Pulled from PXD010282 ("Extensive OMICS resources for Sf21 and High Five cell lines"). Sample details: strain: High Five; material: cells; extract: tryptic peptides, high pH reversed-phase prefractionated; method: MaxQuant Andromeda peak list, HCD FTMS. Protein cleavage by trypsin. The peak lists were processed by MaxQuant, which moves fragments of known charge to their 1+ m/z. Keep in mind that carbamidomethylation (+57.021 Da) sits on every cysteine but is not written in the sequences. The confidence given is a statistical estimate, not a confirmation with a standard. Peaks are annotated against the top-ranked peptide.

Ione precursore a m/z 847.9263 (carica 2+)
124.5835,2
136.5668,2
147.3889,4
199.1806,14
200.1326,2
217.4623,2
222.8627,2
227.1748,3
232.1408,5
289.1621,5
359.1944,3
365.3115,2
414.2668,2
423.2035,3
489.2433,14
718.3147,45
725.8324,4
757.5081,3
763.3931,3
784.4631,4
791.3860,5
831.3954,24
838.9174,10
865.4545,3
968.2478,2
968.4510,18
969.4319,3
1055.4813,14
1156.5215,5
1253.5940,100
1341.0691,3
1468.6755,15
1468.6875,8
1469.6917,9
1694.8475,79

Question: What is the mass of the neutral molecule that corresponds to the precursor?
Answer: 1693.838 Da, obtained as 2 × (m/z − 1.00728).

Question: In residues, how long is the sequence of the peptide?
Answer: It has 17 residues.

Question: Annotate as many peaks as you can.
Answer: [(289.16, "y2 +NR"), (489.24, "y4 +AE"), (718.31, "y7 +GGD"), (831.40, "y8 +I"), (968.45, "y9 +H"), (1055.48, "y10 +S"), (1156.52, "y11 +T"), (1253.59, "y12 +P"), (1468.68, "y15 +GGT"), (791.39, "y16²⁺ +L"), (227.17, "b2 +LL"), (725.83, "y15-H2O²⁺"), (199.18, "a2"), (838.92, "prec-H2O²⁺"), (1694.85, "prec")]

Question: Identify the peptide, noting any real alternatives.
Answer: LLGGTPTSHIGGDAENR (0.99)

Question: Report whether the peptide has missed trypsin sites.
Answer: There are none.

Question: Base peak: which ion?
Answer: Ion y12 is the peak at m/z 1253.5940: the last 12 residues (PTSHIGGDAENR), charge 1+.

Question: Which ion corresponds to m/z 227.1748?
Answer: Peak m/z 227.1748 -> b2: the first 2 residues (LL), charge 1+.